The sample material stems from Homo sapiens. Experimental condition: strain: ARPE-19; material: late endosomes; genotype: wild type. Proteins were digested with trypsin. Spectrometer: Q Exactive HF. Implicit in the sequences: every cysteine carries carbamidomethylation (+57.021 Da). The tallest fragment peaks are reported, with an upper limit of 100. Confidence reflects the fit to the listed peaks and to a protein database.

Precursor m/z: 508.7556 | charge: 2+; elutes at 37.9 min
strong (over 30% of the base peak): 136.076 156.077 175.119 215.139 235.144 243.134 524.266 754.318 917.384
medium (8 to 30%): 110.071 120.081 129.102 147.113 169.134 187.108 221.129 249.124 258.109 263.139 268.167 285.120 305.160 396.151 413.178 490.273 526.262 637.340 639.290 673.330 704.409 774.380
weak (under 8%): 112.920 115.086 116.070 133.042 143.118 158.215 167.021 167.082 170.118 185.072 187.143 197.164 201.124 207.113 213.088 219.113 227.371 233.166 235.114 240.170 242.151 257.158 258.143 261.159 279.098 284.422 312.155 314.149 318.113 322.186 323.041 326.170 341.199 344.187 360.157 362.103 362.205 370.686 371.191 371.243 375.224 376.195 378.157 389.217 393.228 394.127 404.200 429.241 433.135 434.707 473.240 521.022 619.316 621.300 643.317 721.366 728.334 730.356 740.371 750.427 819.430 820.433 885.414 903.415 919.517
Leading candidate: LETFIQEH, probability 99%
Modifications: none; Chemical formula: C46H69N11O15; Calculated monoisotopic mass: 1015.4975 Da; Precursor mass error: -0.8 ppm; Bonds covered: 7 of 7; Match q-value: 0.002; Termini: one end was not made by the enzyme; Order not fixed by the main ion series: none
Explained peaks: immonium H at 110.071; immonium F at 120.081; y1 at 156.077; a2 at 215.139; b2 at 243.134; y2 at 285.120; b3-H2O at 326.170; internal TFI at 362.205; internal IQE at 371.191; internal FIQ at 389.217; y3-NH3 at 396.151; y3 at 413.178; b4-H2O at 473.240; y4 at 526.262; y5 at 673.330; y6 at 774.380; y7-H2O at 885.414; y7 at 903.415